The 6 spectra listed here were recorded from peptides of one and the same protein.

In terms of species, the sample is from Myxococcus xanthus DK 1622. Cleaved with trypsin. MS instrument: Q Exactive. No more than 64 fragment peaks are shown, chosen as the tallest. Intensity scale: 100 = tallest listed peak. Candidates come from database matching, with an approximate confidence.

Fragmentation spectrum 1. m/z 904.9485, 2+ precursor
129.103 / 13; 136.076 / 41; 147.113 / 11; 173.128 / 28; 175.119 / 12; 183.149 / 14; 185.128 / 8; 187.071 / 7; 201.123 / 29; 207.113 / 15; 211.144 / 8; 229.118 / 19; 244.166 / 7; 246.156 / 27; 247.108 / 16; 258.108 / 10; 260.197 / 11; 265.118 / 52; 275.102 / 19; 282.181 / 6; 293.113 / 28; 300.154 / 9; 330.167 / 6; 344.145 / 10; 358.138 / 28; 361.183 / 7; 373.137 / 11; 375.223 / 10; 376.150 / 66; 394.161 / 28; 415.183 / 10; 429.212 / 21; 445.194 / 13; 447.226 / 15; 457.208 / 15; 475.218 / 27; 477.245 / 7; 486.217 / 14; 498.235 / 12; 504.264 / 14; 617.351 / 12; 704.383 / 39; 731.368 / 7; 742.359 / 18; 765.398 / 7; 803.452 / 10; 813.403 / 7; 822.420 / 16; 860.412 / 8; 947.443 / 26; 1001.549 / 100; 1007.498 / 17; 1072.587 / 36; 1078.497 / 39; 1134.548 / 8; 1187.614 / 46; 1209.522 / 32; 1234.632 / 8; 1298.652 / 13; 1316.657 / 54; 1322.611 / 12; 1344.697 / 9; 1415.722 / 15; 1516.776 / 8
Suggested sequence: EYTVEDAPTVSLEDIK
Confidence in the match: 90%
Close rivals: nothing close
Peak assignments:
129.103 / 13 y_1-H2O; 136.076 / 41 imm(Y); 147.113 / 11 y_1; 173.128 / 28 internal-TV-CO; 175.119 / 12 unassigned; 183.149 / 14 unassigned; 185.128 / 8 unassigned; 187.071 / 7 internal-DA; 201.123 / 29 internal-TV; 207.113 / 15 unassigned; 211.144 / 8 unassigned; 229.118 / 19 internal-VE; 244.166 / 7 unassigned; 246.156 / 27 unassigned; 247.108 / 16 unassigned; 258.108 / 10 unassigned; 260.197 / 11 y_2; 265.118 / 52 a_2; 275.102 / 19 b_2-H2O; 282.181 / 6 unassigned; 293.113 / 28 b_2; 300.154 / 9 unassigned; 330.167 / 6 internal-TVE; 344.145 / 10 internal-VED; 358.138 / 28 unassigned; 361.183 / 7 unassigned; 373.137 / 11 unassigned; 375.223 / 10 y_3; 376.150 / 66 b_3-H2O; 394.161 / 28 b_3; 415.183 / 10 internal-VEDA; 429.212 / 21 unassigned; 445.194 / 13 internal-TVED; 447.226 / 15 unassigned; 457.208 / 15 unassigned; 475.218 / 27 b_4-H2O; 477.245 / 7 unassigned; 486.217 / 14 unassigned; 498.235 / 12 unassigned; 504.264 / 14 y_4; 617.351 / 12 y_5; 704.383 / 39 y_6; 731.368 / 7 unassigned; 742.359 / 18 unassigned; 765.398 / 7 unassigned; 803.452 / 10 y_7; 813.403 / 7 unassigned; 822.420 / 16 unassigned; 860.412 / 8 unassigned; 947.443 / 26 unassigned; 1001.549 / 100 y_9; 1007.498 / 17 unassigned; 1072.587 / 36 y_10; 1078.497 / 39 unassigned; 1134.548 / 8 unassigned; 1187.614 / 46 y_11; 1209.522 / 32 unassigned; 1234.632 / 8 unassigned; 1298.652 / 13 y_12-H2O; 1316.657 / 54 y_12; 1322.611 / 12 unassigned; 1344.697 / 9 unassigned; 1415.722 / 15 y_13; 1516.776 / 8 y_14

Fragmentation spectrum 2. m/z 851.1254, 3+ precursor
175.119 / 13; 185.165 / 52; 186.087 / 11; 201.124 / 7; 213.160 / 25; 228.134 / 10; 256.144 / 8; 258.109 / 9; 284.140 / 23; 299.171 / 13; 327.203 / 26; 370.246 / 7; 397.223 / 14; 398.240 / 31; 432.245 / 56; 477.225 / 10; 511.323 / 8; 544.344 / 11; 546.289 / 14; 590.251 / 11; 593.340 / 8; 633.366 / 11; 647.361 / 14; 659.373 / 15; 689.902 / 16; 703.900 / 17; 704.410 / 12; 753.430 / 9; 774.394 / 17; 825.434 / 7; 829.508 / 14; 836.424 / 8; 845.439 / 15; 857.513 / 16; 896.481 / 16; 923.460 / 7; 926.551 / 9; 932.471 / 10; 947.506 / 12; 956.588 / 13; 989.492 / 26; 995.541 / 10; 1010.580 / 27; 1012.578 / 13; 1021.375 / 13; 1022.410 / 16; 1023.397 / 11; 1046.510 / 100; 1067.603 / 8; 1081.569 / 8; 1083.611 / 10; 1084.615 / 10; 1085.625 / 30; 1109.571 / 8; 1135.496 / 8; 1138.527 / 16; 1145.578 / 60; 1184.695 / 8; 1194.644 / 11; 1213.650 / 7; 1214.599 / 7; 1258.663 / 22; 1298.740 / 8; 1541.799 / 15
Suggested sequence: VLNAIAKHYPWLVGGSADLNPSTK
Confidence in the match: 99%
Close rivals: nothing close
Peak assignments:
175.119 / 13 unassigned; 185.165 / 52 a_2; 186.087 / 11 internal-NA; 201.124 / 7 unassigned; 213.160 / 25 b_2; 228.134 / 10 internal-LN; 256.144 / 8 internal-PW-CO; 258.109 / 9 unassigned; 284.140 / 23 internal-PW; 299.171 / 13 internal-LNA; 327.203 / 26 b_3; 370.246 / 7 a_4; 397.223 / 14 internal-PWL; 398.240 / 31 b_4; 432.245 / 56 y_4; 477.225 / 10 unassigned; 511.323 / 8 b_5; 544.344 / 11 unassigned; 546.289 / 14 y_5; 590.251 / 11 unassigned; 593.340 / 8 unassigned; 633.366 / 11 unassigned; 647.361 / 14 b_11^2+; 659.373 / 15 y_6; 689.902 / 16 unassigned; 703.900 / 17 b_12^2+; 704.410 / 12 unassigned; 753.430 / 9 b_13^2+; 774.394 / 17 y_7; 825.434 / 7 unassigned; 829.508 / 14 b_8-H2O; 836.424 / 8 unassigned; 845.439 / 15 y_8; 857.513 / 16 unassigned; 896.481 / 16 unassigned; 923.460 / 7 unassigned; 926.551 / 9 unassigned; 932.471 / 10 y_9; 947.506 / 12 unassigned; 956.588 / 13 unassigned; 989.492 / 26 y_10; 995.541 / 10 unassigned; 1010.580 / 27 b_9; 1012.578 / 13 unassigned; 1021.375 / 13 unassigned; 1022.410 / 16 unassigned; 1023.397 / 11 unassigned; 1046.510 / 100 y_11; 1067.603 / 8 unassigned; 1081.569 / 8 unassigned; 1083.611 / 10 unassigned; 1084.615 / 10 unassigned; 1085.625 / 30 unassigned; 1109.571 / 8 unassigned; 1135.496 / 8 unassigned; 1138.527 / 16 unassigned; 1145.578 / 60 y_12; 1184.695 / 8 unassigned; 1194.644 / 11 unassigned; 1213.650 / 7 unassigned; 1214.599 / 7 unassigned; 1258.663 / 22 y_13; 1298.740 / 8 unassigned; 1541.799 / 15 y_15
Probably mixed in: TSSENVEVEALGINLK, charge 2, m/z 851.95; its peaks: y_5 544.344, y_8 857.513, y_10 1085.625, y_11 1184.695, y_12 1298.740

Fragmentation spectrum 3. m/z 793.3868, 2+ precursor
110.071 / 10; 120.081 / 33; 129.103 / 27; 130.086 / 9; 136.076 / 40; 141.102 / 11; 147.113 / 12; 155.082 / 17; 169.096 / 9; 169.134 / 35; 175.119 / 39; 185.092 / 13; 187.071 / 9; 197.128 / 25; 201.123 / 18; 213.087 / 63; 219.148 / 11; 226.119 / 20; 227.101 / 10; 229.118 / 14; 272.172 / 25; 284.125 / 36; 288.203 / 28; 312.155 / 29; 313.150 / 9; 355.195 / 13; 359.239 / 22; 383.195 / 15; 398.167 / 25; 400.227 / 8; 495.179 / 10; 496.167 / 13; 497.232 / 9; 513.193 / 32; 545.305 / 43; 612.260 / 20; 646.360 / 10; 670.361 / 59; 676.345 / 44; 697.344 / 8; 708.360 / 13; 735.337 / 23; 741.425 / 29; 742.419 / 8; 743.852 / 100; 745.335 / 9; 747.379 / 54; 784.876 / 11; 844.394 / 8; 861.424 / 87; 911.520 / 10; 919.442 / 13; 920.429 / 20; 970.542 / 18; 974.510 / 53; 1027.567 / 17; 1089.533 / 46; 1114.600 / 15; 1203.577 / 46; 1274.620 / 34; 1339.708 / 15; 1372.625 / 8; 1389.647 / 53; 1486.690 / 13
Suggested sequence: VPDANDLNAMGEALR
Confidence in the match: 99%
Close rivals: nothing close
Peak assignments:
110.071 / 10 unassigned; 120.081 / 33 unassigned; 129.103 / 27 unassigned; 130.086 / 9 unassigned; 136.076 / 40 unassigned; 141.102 / 11 unassigned; 147.113 / 12 unassigned; 155.082 / 17 unassigned; 169.096 / 9 unassigned; 169.134 / 35 a_2; 175.119 / 39 y_1; 185.092 / 13 internal-PD-CO; 187.071 / 9 internal-DA; 197.128 / 25 b_2; 201.123 / 18 internal-DL-CO; 213.087 / 63 internal-PD; 219.148 / 11 unassigned; 226.119 / 20 unassigned; 227.101 / 10 unassigned; 229.118 / 14 internal-DL; 272.172 / 25 unassigned; 284.125 / 36 internal-PDA; 288.203 / 28 y_2; 312.155 / 29 b_3; 313.150 / 9 unassigned; 355.195 / 13 a_4; 359.239 / 22 y_3; 383.195 / 15 b_4; 398.167 / 25 internal-PDAN; 400.227 / 8 unassigned; 495.179 / 10 unassigned; 496.167 / 13 unassigned; 497.232 / 9 b_5; 513.193 / 32 internal-PDAND; 545.305 / 43 y_5; 612.260 / 20 b_6; 646.360 / 10 unassigned; 670.361 / 59 unassigned; 676.345 / 44 y_6; 697.344 / 8 unassigned; 708.360 / 13 unassigned; 735.337 / 23 y_14-NH3^2+; 741.425 / 29 unassigned; 742.419 / 8 unassigned; 743.852 / 100 y_14^2+; 745.335 / 9 unassigned; 747.379 / 54 y_7; 784.876 / 11 prec-NH3^2+; 844.394 / 8 y_8-NH3; 861.424 / 87 y_8; 911.520 / 10 unassigned; 919.442 / 13 unassigned; 920.429 / 20 unassigned; 970.542 / 18 unassigned; 974.510 / 53 y_9; 1027.567 / 17 unassigned; 1089.533 / 46 y_10; 1114.600 / 15 unassigned; 1203.577 / 46 y_11; 1274.620 / 34 y_12; 1339.708 / 15 unassigned; 1372.625 / 8 y_13-NH3; 1389.647 / 53 y_13; 1486.690 / 13 y_14

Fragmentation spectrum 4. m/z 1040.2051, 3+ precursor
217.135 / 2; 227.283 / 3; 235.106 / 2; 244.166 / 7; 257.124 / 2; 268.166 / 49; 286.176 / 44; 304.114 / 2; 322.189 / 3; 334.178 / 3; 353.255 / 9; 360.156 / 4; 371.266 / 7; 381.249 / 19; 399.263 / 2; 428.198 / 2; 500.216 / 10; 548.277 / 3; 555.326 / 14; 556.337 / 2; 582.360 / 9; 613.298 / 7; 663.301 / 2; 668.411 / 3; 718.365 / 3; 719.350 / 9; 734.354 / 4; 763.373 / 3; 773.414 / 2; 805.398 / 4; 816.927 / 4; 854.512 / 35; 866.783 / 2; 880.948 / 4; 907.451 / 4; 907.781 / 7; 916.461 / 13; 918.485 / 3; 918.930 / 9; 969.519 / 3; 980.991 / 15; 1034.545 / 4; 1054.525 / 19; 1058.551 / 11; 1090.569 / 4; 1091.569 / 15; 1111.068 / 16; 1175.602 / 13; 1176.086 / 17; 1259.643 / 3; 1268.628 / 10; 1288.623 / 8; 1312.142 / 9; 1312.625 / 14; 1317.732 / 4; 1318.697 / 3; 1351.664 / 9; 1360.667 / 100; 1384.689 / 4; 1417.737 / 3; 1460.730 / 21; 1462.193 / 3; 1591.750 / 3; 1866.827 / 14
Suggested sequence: VVSLPSWELFEAQSQEYRDSVLPPSVR
Confidence in the match: 99%
Close rivals: nothing close
Peak assignments:
217.135 / 2 unassigned; 227.283 / 3 unassigned; 235.106 / 2 unassigned; 244.166 / 7 unassigned; 257.124 / 2 unassigned; 268.166 / 49 b_3-H2O; 286.176 / 44 b_3; 304.114 / 2 unassigned; 322.189 / 3 unassigned; 334.178 / 3 unassigned; 353.255 / 9 unassigned; 360.156 / 4 unassigned; 371.266 / 7 a_4; 381.249 / 19 b_4-H2O; 399.263 / 2 b_4; 428.198 / 2 unassigned; 500.216 / 10 internal-PSWE; 548.277 / 3 unassigned; 555.326 / 14 y_5; 556.337 / 2 unassigned; 582.360 / 9 unassigned; 613.298 / 7 internal-PSWEL; 663.301 / 2 unassigned; 668.411 / 3 y_6; 718.365 / 3 unassigned; 719.350 / 9 unassigned; 734.354 / 4 unassigned; 763.373 / 3 unassigned; 773.414 / 2 y_13^2+; 805.398 / 4 unassigned; 816.927 / 4 y_14^2+; 854.512 / 35 y_8; 866.783 / 2 unassigned; 880.948 / 4 y_15^2+; 907.451 / 4 y_16-H2O^2+; 907.781 / 7 unassigned; 916.461 / 13 y_16^2+; 918.485 / 3 unassigned; 918.930 / 9 unassigned; 969.519 / 3 unassigned; 980.991 / 15 y_17^2+; 1034.545 / 4 unassigned; 1054.525 / 19 y_18^2+; 1058.551 / 11 unassigned; 1090.569 / 4 unassigned; 1091.569 / 15 unassigned; 1111.068 / 16 y_19^2+; 1175.602 / 13 y_20^2+; 1176.086 / 17 unassigned; 1259.643 / 3 unassigned; 1268.628 / 10 y_21^2+; 1288.623 / 8 unassigned; 1312.142 / 9 y_22^2+; 1312.625 / 14 unassigned; 1317.732 / 4 unassigned; 1318.697 / 3 unassigned; 1351.664 / 9 y_23-H2O^2+; 1360.667 / 100 y_23^2+; 1384.689 / 4 unassigned; 1417.737 / 3 y_12; 1460.730 / 21 y_25^2+; 1462.193 / 3 unassigned; 1591.750 / 3 unassigned; 1866.827 / 14 unassigned

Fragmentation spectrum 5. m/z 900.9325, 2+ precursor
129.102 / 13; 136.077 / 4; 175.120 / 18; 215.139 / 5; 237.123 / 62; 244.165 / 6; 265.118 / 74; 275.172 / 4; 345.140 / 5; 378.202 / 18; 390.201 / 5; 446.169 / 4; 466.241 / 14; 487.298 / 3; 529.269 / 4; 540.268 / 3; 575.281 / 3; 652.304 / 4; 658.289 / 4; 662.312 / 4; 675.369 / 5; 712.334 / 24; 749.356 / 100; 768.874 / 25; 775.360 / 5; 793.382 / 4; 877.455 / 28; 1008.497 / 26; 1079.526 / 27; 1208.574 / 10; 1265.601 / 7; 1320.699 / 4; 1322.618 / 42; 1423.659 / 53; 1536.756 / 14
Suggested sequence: TYITGGEAMKPGEYAGR
Confidence in the match: 99%
Close rivals: nothing close
Peak assignments:
129.102 / 13 unassigned; 136.077 / 4 imm(Y); 175.120 / 18 y_1; 215.139 / 5 internal-IT; 237.123 / 62 a_2; 244.165 / 6 unassigned; 265.118 / 74 b_2; 275.172 / 4 unassigned; 345.140 / 5 internal-TGGE; 378.202 / 18 b_3; 390.201 / 5 unassigned; 446.169 / 4 unassigned; 466.241 / 14 y_4; 487.298 / 3 unassigned; 529.269 / 4 unassigned; 540.268 / 3 y_10^2+; 575.281 / 3 b_11^2+; 652.304 / 4 y_6; 658.289 / 4 unassigned; 662.312 / 4 unassigned; 675.369 / 5 unassigned; 712.334 / 24 y_14^2+; 749.356 / 100 y_7; 768.874 / 25 y_15^2+; 775.360 / 5 b_8-H2O; 793.382 / 4 b_8; 877.455 / 28 y_8; 1008.497 / 26 y_9; 1079.526 / 27 y_10; 1208.574 / 10 y_11; 1265.601 / 7 y_12; 1320.699 / 4 unassigned; 1322.618 / 42 y_13; 1423.659 / 53 y_14; 1536.756 / 14 y_15

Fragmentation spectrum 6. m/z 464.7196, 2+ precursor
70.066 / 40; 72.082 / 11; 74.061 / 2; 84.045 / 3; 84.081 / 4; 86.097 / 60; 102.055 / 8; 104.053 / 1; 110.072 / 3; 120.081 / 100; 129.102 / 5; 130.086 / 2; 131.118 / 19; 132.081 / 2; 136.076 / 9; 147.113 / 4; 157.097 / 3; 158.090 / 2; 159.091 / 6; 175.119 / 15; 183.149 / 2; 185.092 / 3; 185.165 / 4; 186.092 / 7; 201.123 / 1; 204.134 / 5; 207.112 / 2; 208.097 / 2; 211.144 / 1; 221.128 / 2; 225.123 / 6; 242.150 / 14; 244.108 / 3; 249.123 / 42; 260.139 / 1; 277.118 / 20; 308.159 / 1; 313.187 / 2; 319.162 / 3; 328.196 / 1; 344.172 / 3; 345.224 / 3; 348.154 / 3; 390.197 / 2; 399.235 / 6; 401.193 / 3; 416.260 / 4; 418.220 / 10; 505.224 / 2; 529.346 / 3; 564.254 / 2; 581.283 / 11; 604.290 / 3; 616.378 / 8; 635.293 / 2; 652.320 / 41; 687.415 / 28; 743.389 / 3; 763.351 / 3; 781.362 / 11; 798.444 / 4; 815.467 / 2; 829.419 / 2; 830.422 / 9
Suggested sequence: FEAYGWR
Confidence in the match: 99%
Close rivals: nothing close
Peak assignments:
70.066 / 40 unassigned; 72.082 / 11 unassigned; 74.061 / 2 unassigned; 84.045 / 3 imm(E-H2O); 84.081 / 4 unassigned; 86.097 / 60 unassigned; 102.055 / 8 imm(E); 104.053 / 1 unassigned; 110.072 / 3 unassigned; 120.081 / 100 imm(F); 129.102 / 5 unassigned; 130.086 / 2 unassigned; 131.118 / 19 unassigned; 132.081 / 2 unassigned; 136.076 / 9 imm(Y); 147.113 / 4 unassigned; 157.097 / 3 unassigned; 158.090 / 2 y_1-NH3; 159.091 / 6 imm(W); 175.119 / 15 y_1; 183.149 / 2 unassigned; 185.092 / 3 unassigned; 185.165 / 4 unassigned; 186.092 / 7 unassigned; 201.123 / 1 unassigned; 204.134 / 5 unassigned; 207.112 / 2 unassigned; 208.097 / 2 unassigned; 211.144 / 1 unassigned; 221.128 / 2 unassigned; 225.123 / 6 unassigned; 242.150 / 14 unassigned; 244.108 / 3 internal-GW; 249.123 / 42 a_2; 260.139 / 1 unassigned; 277.118 / 20 b_2; 308.159 / 1 unassigned; 313.187 / 2 unassigned; 319.162 / 3 unassigned; 328.196 / 1 unassigned; 344.172 / 3 y_2-NH3; 345.224 / 3 unassigned; 348.154 / 3 b_3; 390.197 / 2 unassigned; 399.235 / 6 unassigned; 401.193 / 3 y_3-NH3; 416.260 / 4 unassigned; 418.220 / 10 y_3; 505.224 / 2 unassigned; 529.346 / 3 unassigned; 564.254 / 2 y_4-NH3; 581.283 / 11 y_4; 604.290 / 3 unassigned; 616.378 / 8 unassigned; 635.293 / 2 y_5-NH3; 652.320 / 41 y_5; 687.415 / 28 unassigned; 743.389 / 3 unassigned; 763.351 / 3 y_6-H2O; 781.362 / 11 y_6; 798.444 / 4 unassigned; 815.467 / 2 unassigned; 829.419 / 2 unassigned; 830.422 / 9 unassigned
Probably mixed in: LQASLAGLR, charge 2, m/z 464.78; its peaks: b_2 242.150, b_3 313.187, y_3 345.224, y_4 416.260, y_5 529.346, y_6 616.378, y_7 687.415, y_8 815.467

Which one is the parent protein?
Transketolase (tkt, Q1CVV7).

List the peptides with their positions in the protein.
EYTVEDAPTVSLEDIK (89-104), FEAYGWR (221-227), VPDANDLNAMGEALR (231-245), VLNAIAKHYPWLVGGSADLNPSTK (379-402), TYITGGEAMKPGEYAGR (403-419), VVSLPSWELFEAQSQEYRDSVLPPSVR (597-623).

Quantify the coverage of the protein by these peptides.
Out of 687 residues, 106; that is 15%.